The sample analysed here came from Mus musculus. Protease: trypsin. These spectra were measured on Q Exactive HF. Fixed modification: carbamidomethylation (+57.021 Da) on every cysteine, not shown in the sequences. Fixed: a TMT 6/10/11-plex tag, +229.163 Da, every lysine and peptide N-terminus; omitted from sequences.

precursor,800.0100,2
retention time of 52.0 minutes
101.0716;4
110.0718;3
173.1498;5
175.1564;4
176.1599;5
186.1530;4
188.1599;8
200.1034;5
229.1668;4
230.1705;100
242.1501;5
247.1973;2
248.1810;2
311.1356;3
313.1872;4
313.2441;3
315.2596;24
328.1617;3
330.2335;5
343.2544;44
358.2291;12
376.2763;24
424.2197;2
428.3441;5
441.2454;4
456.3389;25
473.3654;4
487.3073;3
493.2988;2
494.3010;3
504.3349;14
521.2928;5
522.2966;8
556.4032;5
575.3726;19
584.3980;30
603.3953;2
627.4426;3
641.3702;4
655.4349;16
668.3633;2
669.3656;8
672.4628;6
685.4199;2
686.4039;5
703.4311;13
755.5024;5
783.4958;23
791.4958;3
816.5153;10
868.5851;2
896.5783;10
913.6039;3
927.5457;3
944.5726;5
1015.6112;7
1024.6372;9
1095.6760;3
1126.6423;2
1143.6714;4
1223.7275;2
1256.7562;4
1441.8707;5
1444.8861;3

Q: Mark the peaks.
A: 376.2763 y1, 504.3349 y2, 575.3726 y3, 703.4311 y4, 816.5153 y5, 944.5726 y6, 1015.6112 y7, 1143.6714 y8, 1256.7562 y9, 343.2544 b1, 456.3389 b2, 584.3980 b3, 655.4349 b4, 783.4958 b5, 896.5783 b6, 1024.6372 b7, 1095.6760 b8, 1223.7275 b9, 487.3073 y2-NH3, 685.4199 y4-H2O, 686.4039 y4-NH3, 927.5457 y6-NH3, 1126.6423 y8-NH3, 315.2596 a1, 428.3441 a2, 556.4032 a3, 627.4426 a4, 755.5024 a5, 868.5851 a6, 791.4958 parent-NH3^2, 200.1034 internal QA, 242.1501 internal LQ, 313.1872 internal LQA, 328.1617 internal QAQ, 441.2454 internal LQAQ, 101.0716 Imm-Q, 230.1705 cleaved tag

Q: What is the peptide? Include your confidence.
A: LLQAQLQAQK
Assignment confidence: 0.99
Also possible: none close

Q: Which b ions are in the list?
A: b1, b2, b3, b4, b5, b6, b7, b8 and b9.

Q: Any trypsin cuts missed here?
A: None present.

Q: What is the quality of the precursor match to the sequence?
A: Using the theoretical m/z of 800.0033, one obtains an error of +8.3 ppm.